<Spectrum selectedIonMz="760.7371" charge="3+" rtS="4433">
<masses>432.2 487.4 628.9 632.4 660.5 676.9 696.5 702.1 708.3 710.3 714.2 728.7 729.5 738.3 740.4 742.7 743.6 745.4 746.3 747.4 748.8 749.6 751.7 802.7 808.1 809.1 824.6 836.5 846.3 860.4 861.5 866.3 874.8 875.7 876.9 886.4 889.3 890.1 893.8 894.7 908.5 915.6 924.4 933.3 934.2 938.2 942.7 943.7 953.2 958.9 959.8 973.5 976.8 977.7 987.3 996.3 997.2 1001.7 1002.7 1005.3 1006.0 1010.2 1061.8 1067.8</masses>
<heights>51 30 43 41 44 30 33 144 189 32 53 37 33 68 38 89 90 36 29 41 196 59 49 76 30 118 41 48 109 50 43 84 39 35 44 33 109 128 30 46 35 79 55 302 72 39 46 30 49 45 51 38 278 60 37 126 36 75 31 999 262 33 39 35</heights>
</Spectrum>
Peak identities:
432.2 y4
836.5 y8
973.5 y9
846.3 y16 2+
933.3 y18 2+
976.8 y19 2+
1005.3 y20 2+
708.3 y21 3+
996.3 y20-H2O 2+
742.7 b16-H2O 2+
889.3 b18 2+ or y17 2+
Rank 1: TGIGSSSSFTVGLLHGLYAVTGR
Confidence in the match: 99%
Elemental formula: C101H162N28O32
Calculated monoisotopic mass: 2279.1910 Da
Error: -0.7 ppm
Matched intensity: 44%
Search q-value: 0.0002
Neutral mass: 2279.189 Da
Residues the ladder does not order: T1-G2, S8-L14, G16-A19, V20-R23

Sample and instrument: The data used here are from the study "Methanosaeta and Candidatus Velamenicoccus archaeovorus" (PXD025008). Recorded for this sample: run type: fraction series; organism: Methanosaeta and Candidatus Velamenicoccus archaeovorus (enrichment culture); material: cells; medium: methanogenic medium with limonene as carbon source; extract: 10 000 S pellet (10kS cells); fraction: gel slice 02. enzyme=trypsin. Acquisition details: instrument LTQ Orbitrap Velos, fragmentation CID. Fragment masses are of low resolution, good to about 0.5 m/z.